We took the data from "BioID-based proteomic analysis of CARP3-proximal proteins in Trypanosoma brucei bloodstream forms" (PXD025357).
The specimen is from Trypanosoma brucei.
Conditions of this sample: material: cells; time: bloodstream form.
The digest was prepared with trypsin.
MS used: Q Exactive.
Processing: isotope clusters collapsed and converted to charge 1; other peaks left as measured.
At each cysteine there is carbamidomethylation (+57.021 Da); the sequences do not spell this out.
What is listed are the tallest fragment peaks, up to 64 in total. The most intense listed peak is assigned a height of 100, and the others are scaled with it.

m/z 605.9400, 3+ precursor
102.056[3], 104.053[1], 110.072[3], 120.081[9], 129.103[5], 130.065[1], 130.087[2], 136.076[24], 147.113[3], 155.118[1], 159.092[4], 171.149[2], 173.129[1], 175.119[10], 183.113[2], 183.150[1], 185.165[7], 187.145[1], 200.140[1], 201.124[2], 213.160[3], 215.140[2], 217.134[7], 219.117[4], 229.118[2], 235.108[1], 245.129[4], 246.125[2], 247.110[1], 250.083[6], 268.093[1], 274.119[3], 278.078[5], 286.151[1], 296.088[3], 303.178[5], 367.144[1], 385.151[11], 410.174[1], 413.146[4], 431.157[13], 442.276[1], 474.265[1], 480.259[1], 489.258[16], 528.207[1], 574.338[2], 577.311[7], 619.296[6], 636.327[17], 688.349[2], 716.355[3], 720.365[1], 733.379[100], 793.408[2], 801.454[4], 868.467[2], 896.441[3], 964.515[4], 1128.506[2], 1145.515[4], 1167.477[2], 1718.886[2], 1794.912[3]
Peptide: unidentified